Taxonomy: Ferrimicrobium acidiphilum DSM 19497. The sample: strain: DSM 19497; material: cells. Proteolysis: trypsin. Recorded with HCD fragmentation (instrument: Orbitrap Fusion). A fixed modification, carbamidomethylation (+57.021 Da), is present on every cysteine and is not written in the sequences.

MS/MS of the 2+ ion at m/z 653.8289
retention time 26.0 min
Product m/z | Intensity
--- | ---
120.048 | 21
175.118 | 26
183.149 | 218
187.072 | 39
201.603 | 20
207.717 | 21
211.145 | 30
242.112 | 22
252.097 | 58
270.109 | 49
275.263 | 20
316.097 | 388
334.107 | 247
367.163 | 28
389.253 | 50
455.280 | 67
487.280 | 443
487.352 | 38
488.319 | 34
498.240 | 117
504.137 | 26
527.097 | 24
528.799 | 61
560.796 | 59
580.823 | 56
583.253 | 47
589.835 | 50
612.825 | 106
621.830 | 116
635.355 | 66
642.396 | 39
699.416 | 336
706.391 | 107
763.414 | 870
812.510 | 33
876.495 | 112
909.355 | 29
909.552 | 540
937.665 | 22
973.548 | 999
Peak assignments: 175.118 (y1); 183.149 (internal-PI-CO); 187.072 (b2); 211.145 (internal-PI); 270.109 (b3-CH4SO); 316.097 (b3-H2O); 334.107 (b3); 367.163 (b4-CH4SO); 389.253 (y3); 455.280 (y9-CH4SO 2+); 487.280 (y9 2+); 488.319 (y4); 528.799 (y10-CH4SO 2+); 560.796 (y10 2+); 583.253 (b6-H2O); 621.830 (p-CH4SO 2+); 635.355 (y5); 642.396 (y6-CH4SO); 699.416 (y7-CH4SO); 706.391 (y6); 763.414 (y7); 876.495 (y8); 909.552 (y9-CH4SO); 973.548 (y9)
Proposed sequence: EGM[+15.9949]PIGAM[+15.9949]VTLR 0.99
Mods: oxidation on M3 and oxidation on M8
Elemental formula: C54H95N15O18S2
Share of listed intensity explained: 88%
Source protein: Large ribosomal subunit protein uL5 (rplE, A0A0D8FXN9)
Residues: 88-99
Neutral mass: 1305.643 Da
Order not shown by the fragments: E1-G2, T10-L11